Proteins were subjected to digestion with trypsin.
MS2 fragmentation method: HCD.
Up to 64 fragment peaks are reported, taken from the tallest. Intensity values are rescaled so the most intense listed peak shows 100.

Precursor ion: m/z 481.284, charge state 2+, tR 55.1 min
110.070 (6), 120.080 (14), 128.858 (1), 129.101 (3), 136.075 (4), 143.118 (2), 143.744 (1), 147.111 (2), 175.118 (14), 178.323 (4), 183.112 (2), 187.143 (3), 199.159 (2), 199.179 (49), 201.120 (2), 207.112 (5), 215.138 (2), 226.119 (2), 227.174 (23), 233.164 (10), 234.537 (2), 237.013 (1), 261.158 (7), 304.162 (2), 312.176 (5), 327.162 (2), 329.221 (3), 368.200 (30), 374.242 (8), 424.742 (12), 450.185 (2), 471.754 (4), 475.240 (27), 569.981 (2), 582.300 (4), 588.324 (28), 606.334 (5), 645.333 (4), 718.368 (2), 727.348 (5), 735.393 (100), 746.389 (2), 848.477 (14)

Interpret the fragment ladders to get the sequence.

The precursor's neutral mass is 960.553 Da, given m/z 481.284 and charge 2+.

The y ladder begins at 19.018 (water plus a proton) and is read from the C-terminus:
y1 175.118: +156.100 = R
y2 312.176: +137.058 = H
y3 475.240: +163.064 = Y
y4 588.324: +113.084 = L/I
y5 735.393: +147.069 = F
y6 848.477: +113.084 = L/I
Beyond the last y ion, up to the whole peptide (MH+): 113.08 = L/I

From a start of one proton (1.007), the b ions read from the N-terminal end:
b2 227.174: +226.167 = a gap consistent with L/I + L/I
b3 374.242: +147.068 = F

Answer: the peptide is LLFLYHR, with calculated mass 960.555 Da. The mass differences alone cannot distinguish L from I.

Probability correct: 0.99
Peak labels: 175.118 (y1) | 312.176 (y2) | 475.240 (y3) | 588.324 (y4) | 735.393 (y5) | 368.200 (y5^2) | 848.477 (y6) | 424.742 (y6^2) | 227.174 (b2) | 374.242 (b3) | 718.368 (y5-17) | 199.179 (a2) | 233.164 (internal LF-28) | 261.158 (internal LF) | 110.070 (imm. H) | 120.080 (imm. F) | 136.075 (imm. Y)